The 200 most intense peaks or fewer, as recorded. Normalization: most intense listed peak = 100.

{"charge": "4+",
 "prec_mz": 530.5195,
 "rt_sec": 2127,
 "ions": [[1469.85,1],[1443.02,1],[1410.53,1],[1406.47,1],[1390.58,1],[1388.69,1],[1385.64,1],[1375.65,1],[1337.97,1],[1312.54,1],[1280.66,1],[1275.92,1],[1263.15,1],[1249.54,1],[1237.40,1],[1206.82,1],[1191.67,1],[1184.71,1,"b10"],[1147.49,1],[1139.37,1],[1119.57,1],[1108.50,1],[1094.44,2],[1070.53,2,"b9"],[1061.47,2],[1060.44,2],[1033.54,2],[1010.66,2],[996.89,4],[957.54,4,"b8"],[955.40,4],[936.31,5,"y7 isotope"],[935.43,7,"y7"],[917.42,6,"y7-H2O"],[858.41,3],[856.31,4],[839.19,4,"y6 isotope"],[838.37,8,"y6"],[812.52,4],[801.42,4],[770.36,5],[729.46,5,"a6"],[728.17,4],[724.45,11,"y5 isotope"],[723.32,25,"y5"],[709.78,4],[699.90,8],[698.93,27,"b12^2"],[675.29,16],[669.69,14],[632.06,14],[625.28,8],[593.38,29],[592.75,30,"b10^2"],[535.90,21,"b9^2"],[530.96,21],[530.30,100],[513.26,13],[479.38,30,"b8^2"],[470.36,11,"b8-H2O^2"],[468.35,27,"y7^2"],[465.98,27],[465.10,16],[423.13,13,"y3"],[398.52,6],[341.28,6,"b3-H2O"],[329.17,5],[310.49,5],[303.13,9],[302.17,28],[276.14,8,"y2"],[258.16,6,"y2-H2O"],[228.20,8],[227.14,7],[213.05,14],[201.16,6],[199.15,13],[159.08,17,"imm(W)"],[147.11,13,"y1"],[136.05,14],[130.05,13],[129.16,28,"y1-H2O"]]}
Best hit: TKENRQSIINPDWNFEK
Assignment confidence: 99%
Modified residues: none
Elemental formula: C93H143N27O30
Calculated monoisotopic mass: 2118.0494 Da
Intensity explained: 41%
Bonds covered: 8 of 16
Neutral mass: 2118.049 Da
Residues the ladder does not order: T1-I8, W13-N14

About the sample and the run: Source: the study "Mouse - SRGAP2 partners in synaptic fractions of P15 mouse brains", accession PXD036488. The sample comes from Mus musculus. Enzymatic digestion was performed using trypsin. Fragment spectra were generated by HCD and measured on Orbitrap Fusion. Fragment m/z values are accurate only to about 0.5.